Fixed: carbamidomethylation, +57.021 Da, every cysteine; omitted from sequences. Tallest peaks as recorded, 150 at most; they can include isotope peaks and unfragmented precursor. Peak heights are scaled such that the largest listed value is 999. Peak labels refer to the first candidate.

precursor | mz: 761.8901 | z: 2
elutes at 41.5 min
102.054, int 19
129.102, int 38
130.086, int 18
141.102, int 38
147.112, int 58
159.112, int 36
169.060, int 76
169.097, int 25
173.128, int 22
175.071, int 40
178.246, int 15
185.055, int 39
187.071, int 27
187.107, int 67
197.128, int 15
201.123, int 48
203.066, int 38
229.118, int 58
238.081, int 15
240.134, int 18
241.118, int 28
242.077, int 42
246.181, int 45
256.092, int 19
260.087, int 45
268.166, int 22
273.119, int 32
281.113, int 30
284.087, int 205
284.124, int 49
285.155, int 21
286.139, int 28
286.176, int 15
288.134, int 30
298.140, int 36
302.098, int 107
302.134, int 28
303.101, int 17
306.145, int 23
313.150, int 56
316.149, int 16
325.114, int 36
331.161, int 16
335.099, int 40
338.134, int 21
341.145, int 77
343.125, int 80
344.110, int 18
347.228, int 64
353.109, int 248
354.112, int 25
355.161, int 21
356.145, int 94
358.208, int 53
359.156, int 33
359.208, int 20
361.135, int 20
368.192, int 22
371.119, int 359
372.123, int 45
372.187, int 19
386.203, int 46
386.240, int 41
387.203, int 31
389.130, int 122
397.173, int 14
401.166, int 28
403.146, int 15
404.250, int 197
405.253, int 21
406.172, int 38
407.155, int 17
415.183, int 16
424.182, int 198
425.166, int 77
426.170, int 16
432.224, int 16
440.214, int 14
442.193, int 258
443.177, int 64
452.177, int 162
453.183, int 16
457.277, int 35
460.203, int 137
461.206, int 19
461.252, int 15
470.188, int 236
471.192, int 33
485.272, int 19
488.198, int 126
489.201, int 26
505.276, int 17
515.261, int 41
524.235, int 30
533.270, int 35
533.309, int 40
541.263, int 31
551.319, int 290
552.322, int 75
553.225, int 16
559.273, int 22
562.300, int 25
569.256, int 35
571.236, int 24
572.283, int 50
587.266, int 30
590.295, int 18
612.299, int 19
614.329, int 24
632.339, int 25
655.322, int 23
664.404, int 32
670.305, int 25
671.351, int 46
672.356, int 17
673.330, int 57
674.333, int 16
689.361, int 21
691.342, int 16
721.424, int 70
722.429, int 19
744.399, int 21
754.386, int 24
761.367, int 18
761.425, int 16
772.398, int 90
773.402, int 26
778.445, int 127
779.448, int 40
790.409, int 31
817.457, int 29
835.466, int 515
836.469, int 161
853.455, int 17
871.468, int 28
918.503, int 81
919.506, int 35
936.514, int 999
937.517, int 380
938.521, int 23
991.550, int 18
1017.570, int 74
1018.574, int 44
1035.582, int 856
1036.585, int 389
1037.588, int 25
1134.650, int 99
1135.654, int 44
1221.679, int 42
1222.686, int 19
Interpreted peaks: 147.112 (y1), 246.181 (y2), 347.228 (y3), 404.250 (y4), 551.319 (y5), 664.404 (y6), 721.424 (y7), 778.445 (y8), 835.466 (y9), 936.514 (y10), 1035.582 (y11), 1134.650 (y12), 1221.679 (y13), 187.071 (b2), 302.098 (b3), 389.130 (b4), 488.198 (b5), 587.266 (b6), 129.102 (y1-H2O), 130.086 (y1-NH3), 386.240 (y4-H2O), 533.309 (y5-H2O), 817.457 (y9-H2O), 918.503 (y10-H2O), 1017.570 (y11-H2O), 169.060 (b2-H2O), 284.087 (b3-H2O), 371.119 (b4-H2O), 470.188 (b5-H2O), 569.256 (b6-H2O), 670.305 (b7-H2O), 102.054 (a1), 361.135 (a4), 460.203 (a5), 559.273 (a6), 159.112 (int(SV-CO)), 169.097 (int(SV-H2O)), 173.128 (int(VT-CO)), 175.071 (int(DS-CO)), 185.055 (int(DS-H2O)), 187.107 (int(SV)), 201.123 (int(VT)), 203.066 (int(DS)), 242.077 (int(GDS-H2O)), 260.087 (int(GDS)), 268.166 (int(SVV-H2O)), 273.119 (int(TGGG)), 284.124 (int(DSV-H2O)), 285.155 (int(GGGI)), 286.176 (int(SVV)), 288.134 (int(FGT-H2O)), 302.134 (int(DSV)), 306.145 (int(FGT)), 359.156 (int(GDSV)), 303.101 (b3 13C), 372.123 (b4-H2O 13C), 405.253 (y4 13C), 461.206 (a5 13C), 471.192 (b5-H2O 13C), 489.201 (b5 13C), 552.322 (y5 13C), 722.429 (y7 13C), 779.448 (y8 13C), 836.469 (y9 13C), 919.506 (y10-H2O 13C), 937.517 (y10 13C), 938.521 (y10 13C2), 1018.574 (y11-H2O 13C), 1036.585 (y11 13C), 1037.588 (y11 13C2), 1135.654 (y12 13C), 1222.686 (y13 13C)
Peptide matches: {"EGDSVVTGGGIFGTVK": "confident"}
Calculated monoisotopic mass: 1521.7675 Da
Mass error: -1.2 ppm
Explained intensity: 70%
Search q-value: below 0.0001
Protein match: Sec translocon accessory complex subunit YajC (yajC, A0A1P8JK14)
Organism: Prevotella intermedia
Observed mass: 1521.766 Da

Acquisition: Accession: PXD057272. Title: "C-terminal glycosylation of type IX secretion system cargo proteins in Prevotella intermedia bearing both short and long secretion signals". Derived from Prevotella intermedia ATCC 25611 = DSM 20706. Anaerobic culture 24 h; membrane, vesicle and culture fluid fractions; partial TFMS deglycosylation; SDS-PAGE into 12 gel segments, in-gel trypsin digestion; nanoLC-MS/MS on Orbitrap Fusion Lumos with FAIMS (-25/-45 V), HCD and targeted CID. Sample conditions: strain: ATCC 25611; medium: brain-heart infusion and tryptic soy broth with hemin, vitamin K and cysteine; time: 24 h growth. Digestion protease: trypsin. Spectra were acquired on Orbitrap Fusion Lumos.